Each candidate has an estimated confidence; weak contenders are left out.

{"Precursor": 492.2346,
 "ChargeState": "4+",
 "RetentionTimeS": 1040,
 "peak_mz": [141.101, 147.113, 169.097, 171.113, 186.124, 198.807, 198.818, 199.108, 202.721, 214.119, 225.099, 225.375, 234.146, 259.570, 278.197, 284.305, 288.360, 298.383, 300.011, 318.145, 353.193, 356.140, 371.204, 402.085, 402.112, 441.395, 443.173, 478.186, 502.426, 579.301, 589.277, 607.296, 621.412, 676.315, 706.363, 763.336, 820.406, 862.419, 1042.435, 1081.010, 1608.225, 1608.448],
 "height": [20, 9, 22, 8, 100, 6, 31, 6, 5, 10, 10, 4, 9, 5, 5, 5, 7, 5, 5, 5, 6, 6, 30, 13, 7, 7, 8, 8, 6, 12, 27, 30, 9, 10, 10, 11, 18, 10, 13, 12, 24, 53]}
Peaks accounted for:
186.12 → a2
371.20 → y3
589.28 → y5
820.41 → b7
763.34 → y7
214.12 → b2
676.32 → y6
147.11 → y1
234.15 → y2
443.17 → internal SSMH
356.14 → internal SMH
353.19 → y3-H2O
Best candidate: NVSERPHPTGQSSSMHSK [90%]
PTMs: none | Molecular formula: C79H128N28O29S | Monoisotopic mass: 1964.9123 Da | Explained intensity: 40% | Cleavages seen: 8 of 17 | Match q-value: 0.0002 | Taxon: Schistosoma mansoni | Observed mass: 1964.909 Da

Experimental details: This sample is of Schistosoma mansoni origin. Experimental condition: material: esophageal fragment; time: adult, 45 days after mouse infection. enzyme=trypsin.